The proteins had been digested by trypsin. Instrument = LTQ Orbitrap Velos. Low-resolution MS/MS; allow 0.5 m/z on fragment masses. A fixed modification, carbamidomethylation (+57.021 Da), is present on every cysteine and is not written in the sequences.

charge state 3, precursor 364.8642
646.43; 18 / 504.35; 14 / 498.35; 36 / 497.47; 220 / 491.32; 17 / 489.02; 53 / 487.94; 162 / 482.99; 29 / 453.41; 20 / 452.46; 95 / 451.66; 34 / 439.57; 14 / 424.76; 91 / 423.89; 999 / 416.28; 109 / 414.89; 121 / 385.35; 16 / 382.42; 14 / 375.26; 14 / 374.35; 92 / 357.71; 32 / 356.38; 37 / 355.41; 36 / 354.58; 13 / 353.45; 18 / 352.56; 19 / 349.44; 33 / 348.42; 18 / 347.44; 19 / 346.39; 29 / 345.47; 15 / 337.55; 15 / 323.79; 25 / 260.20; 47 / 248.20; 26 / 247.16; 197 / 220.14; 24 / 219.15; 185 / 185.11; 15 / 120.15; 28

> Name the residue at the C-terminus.
K (lysine).

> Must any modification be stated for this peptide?
No, nothing to report.

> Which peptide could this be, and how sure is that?
1) VFVTGHTGFK - firm, 99%

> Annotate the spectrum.
120.15 (Imm-F); 219.15 (a2); 247.16 (b2); 323.79 (y6 2+); 346.39 (b3); 374.35 (y7 2+); 414.89 (y8-H2O 2+); 423.89 (y8 2+); 452.46 (y4); 453.41 (y4 iso1); 497.47 (y9 2+)

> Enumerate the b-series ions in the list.
b2 and b3.

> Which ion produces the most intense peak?
The peak at m/z 423.89 is assigned to y8 2+, which represents the last 8 residues (VTGHTGFK), charge 2+.

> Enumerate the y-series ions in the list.
y4, y6, y7, y8 and y9.

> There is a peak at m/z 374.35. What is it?
Identity of m/z 374.35: y7 2+ - the last 7 residues (TGHTGFK), charge 2+.